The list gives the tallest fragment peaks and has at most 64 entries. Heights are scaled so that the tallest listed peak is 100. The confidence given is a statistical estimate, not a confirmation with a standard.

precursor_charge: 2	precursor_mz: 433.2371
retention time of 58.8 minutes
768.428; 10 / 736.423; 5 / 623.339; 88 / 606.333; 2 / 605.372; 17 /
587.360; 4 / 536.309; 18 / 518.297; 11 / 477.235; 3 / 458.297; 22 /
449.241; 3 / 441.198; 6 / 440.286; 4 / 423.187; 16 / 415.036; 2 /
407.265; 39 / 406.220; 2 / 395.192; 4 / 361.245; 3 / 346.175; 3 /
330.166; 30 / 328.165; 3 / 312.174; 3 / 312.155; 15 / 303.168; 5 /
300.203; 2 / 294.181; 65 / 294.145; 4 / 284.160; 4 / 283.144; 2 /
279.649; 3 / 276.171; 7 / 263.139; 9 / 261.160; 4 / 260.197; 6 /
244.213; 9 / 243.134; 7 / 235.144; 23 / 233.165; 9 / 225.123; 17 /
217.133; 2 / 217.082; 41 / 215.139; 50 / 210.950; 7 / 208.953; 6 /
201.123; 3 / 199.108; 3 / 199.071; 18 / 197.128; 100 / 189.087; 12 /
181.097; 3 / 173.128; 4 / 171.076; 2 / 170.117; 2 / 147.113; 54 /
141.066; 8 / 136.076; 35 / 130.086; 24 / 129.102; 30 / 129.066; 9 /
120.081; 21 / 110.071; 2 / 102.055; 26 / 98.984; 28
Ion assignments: {"147.113": "y1 +K", "294.181": "y2 +F", "407.265": "y3 +L", "536.309": "y4 +E", "623.339": "y5 +S", "312.174": "y5^2", "736.423": "y6 +L", "243.134": "b2 +EL", "330.166": "b3 +S", "129.102": "y1-H2O", "130.086": "y1-NH3", "276.171": "y2-H2O", "518.297": "y4-H2O", "303.168": "y5-H2O^2", "225.123": "b2-H2O", "312.155": "b3-H2O", "441.198": "b4-H2O", "102.055": "a1", "215.139": "a2", "173.128": "LS-CO internal", "189.087": "SE-CO internal", "199.071": "SE-H2O internal", "201.123": "LS internal", "217.082": "SE internal", "233.165": "LF-CO internal", "261.160": "LF internal", "477.235": "SELF internal", "120.081": "Imm-F"}
Candidate: ELSELFK
Certainty: very strong
Close rivals: none in contention
Calculated mass: 864.4593 Da | Backbone bonds with an ion: 6 of 6 | Protein match: Pyrophosphate--fructose 6-phosphate 1-phosphotransferase (EHI_000730, C4LZC2) | Location: 43-49

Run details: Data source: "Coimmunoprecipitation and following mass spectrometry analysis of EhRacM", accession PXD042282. The sample is from Entamoeba histolytica HM-1:IMSS. Recorded for this sample: strain: HM-1:IMSS; material: trophozoites; genotype: HA-EhRacM overexpression; treatment: DSP crosslinking; medium: BIS medium; extract: anti-HA co-immunoprecipitation eluate. The proteins underwent trypsin digestion. The instrument used was Orbitrap Fusion Lumos.